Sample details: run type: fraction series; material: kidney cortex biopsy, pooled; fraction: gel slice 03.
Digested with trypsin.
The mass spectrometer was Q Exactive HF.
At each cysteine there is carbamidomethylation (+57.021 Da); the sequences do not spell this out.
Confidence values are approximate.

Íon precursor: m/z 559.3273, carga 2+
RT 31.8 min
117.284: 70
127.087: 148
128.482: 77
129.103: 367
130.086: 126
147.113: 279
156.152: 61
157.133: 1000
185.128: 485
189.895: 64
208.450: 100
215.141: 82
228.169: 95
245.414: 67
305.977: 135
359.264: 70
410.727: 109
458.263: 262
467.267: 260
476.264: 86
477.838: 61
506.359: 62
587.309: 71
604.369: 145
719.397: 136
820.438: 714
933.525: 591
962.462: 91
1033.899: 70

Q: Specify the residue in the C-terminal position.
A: Residue: lysine (K).

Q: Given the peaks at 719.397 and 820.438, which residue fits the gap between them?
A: The gap equals 101.041 and corresponds to threonine (T), which has a residue mass of 101.048.

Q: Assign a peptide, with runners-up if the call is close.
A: ALLTDKESLK
Match probability: 0.99

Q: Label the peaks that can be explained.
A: y1-H2O = 129.10, y1-NH3 = 130.09, y1 = 147.11, a2 = 157.13, b2 = 185.13, int. LT = 215.14, y7 2+ = 410.73, y4-H2O = 458.26, y8 2+ = 467.27, y4 = 476.26, y5 = 604.37, y6 = 719.40, y7 = 820.44, y8 = 933.53

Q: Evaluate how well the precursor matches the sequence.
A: The calculated m/z equals 559.3268; accordingly, the error equals +0.9 ppm.

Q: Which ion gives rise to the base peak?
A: The m/z 157.133 peak is a2, meaning the first 2 residues (AL), charge 1+, minus CO.